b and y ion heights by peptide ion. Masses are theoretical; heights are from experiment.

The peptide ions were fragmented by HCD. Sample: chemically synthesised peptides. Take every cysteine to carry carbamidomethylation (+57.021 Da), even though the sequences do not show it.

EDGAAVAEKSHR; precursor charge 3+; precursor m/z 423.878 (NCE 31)
175.119   17 y1, 245.077   3 b2, 264.156   8 y4(2+), 312.178   7 y2, 328.677   9 y5(2+), 364.196   73 y6(2+), 399.210   29 y3, 413.730   66 y7(2+)
449.249   100 y8(2+), 484.767   19 y9(2+), 513.278   55 y10(2+), 527.305   28 y4, 570.791   15 y11(2+), 656.347   24 y5, 727.385   57 y6, 826.453   9 y7
897.490   2 y8

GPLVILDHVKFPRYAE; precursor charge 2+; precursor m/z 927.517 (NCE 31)
148.060   15 y1, 155.081   33 b2, 268.166   100 b3, 367.234   78 b4, 480.318   46 b5, 573.806   12 y9(2+), 593.402   18 b6, 631.320   14 y10(2+)
635.315   99 y5, 687.862   23 y11(2+), 708.429   20 b7, 744.404   45 y12(2+), 782.383   70 y6, 793.938   37 y13(2+), 818.472   12 b14(2+), 845.488   31 b8
853.991   16 b15(2+), 910.478   93 y7, 944.556   60 b9, 1009.547   48 y8, 1072.651   15 b10, 1146.605   91 y9, 1219.720   20 b11, 1261.632   75 y10
1374.716   63 y11, 1487.801   37 y12

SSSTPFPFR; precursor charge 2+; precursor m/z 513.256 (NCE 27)
175.071   17 b2, 175.119   1 y1, 262.103   2 b3, 332.184   28 y5(2+), 363.151   3 b4, 382.708   6 y6(2+), 419.240   13 y3, 566.309   7 y4
663.361   100 y5, 764.409   9 y6, 851.441   17 y7

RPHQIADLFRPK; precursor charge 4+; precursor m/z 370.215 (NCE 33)
147.113   7 y1, 196.114   8 b3(2+), 244.166   17 y2, 254.161   100 b2, 260.143   39 b4(2+), 274.171   2 y4(2+), 316.685   10 b5(2+), 330.713   8 y5(2+)
352.204   5 b6(2+), 388.227   3 y6(2+), 391.220   34 b3, 400.267   22 y3, 408.900   1 y10(3+), 409.717   11 b7(2+), 423.745   4 y7(2+), 519.279   25 b4
547.335   54 y4, 632.363   2 b5, 660.419   18 y5, 775.446   16 y6, 818.427   6 b7, 846.483   16 y7, 959.567   1 y8

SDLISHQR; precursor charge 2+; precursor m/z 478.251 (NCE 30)
175.119   8 y1, 203.066   14 b2, 264.138   6 y4(2+), 303.178   10 y2, 316.150   34 b3, 320.680   11 y5(2+), 377.222   19 y6(2+), 429.234   2 b4
434.735   6 y7(2+), 440.236   17 y3, 527.268   100 y4, 640.353   52 y5, 753.437   16 y6, 868.464   2 y7

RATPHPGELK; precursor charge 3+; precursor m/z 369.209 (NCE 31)
147.113   25 y1, 228.146   7 b2, 260.197   34 y2, 272.160   32 y5(2+), 282.156   28 b5(2+), 329.193   100 b3, 330.682   4 b6(2+), 359.193   22 b7(2+)
389.239   3 y3, 423.714   38 b8(2+), 426.246   18 b4, 446.261   32 y4, 480.257   2 b9(2+), 543.314   56 y5, 563.305   93 b5, 680.373   1 y6
846.422   3 b8

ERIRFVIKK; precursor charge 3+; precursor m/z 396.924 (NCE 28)
147.113   15 y1, 275.208   2 y2, 278.172   3 b4(2+), 351.706   2 b5(2+), 388.292   2 y3, 401.240   9 b6(2+), 457.782   15 b7(2+), 521.830   100 b8(2+)
914.557   2 b7

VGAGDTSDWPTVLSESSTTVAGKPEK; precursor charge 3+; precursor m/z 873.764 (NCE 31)
147.113   11 y1, 157.097   45 b2, 228.134   14 b3, 276.155   7 y2, 285.156   6 b4, 373.208   100 y3, 400.183   20 b5, 415.243   4 y8(2+)
501.230   7 b6, 501.303   12 y4, 509.282   2 y10(2+), 552.798   7 y11(2+), 558.325   44 y5, 588.262   4 b7, 617.320   2 y12(2+), 629.362   67 y6
660.836   9 y13(2+), 703.289   27 b8, 717.378   9 y14(2+), 728.430   32 y7, 766.912   6 y15(2+), 817.436   6 y16(2+), 829.478   37 y8, 865.962   70 y17(2+)
889.369   44 b9, 930.525   25 y9, 959.002   27 y18(2+), 1016.515   7 y19(2+), 1017.557   35 y10, 1060.031   6 y20(2+), 1087.469   18 b11, 1104.589   48 y11
1110.555   4 y21(2+), 1186.537   22 b12, 1196.579   6 y23(2+), 1233.632   25 y12, 1260.609   7 y25(2+), 1299.622   6 b13, 1320.664   61 y13, 1386.654   3 b14
1433.748   42 y14, 1532.817   8 y15, 1633.864   5 y16, 1730.917   13 y17

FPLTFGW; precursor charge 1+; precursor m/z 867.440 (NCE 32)
205.097   29 y1, 245.128   83 b2, 262.119   59 y2, 358.213   40 b3, 409.187   18 y3, 459.260   100 b4, 510.235   17 y4, 606.329   18 b5
623.319   3 y5, 663.350   16 b6, 720.372   43 y6

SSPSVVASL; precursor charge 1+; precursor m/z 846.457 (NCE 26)
219.134   10 y2, 272.124   4 b3, 290.171   4 y3, 359.156   13 b4, 389.239   15 y4, 458.225   61 b5, 488.308   8 y5, 557.293   92 b6
628.330   67 b7, 672.393   100 y7, 715.362   35 b8, 759.425   1 y8

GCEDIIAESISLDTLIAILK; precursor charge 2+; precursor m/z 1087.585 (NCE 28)
218.059   27 b2, 260.197   27 y2, 347.102   9 b3, 373.281   27 y3, 444.318   36 y4, 462.129   64 b4, 557.402   9 y5, 575.213   100 b5
688.297   45 b6, 759.334   36 b7, 771.534   9 y7, 886.561   9 y8, 888.377   9 b8, 999.645   27 y9, 1086.677   91 y10, 1199.761   45 y11
1286.793   73 y12, 1415.836   45 y13, 1486.873   82 y14, 1599.957   36 y15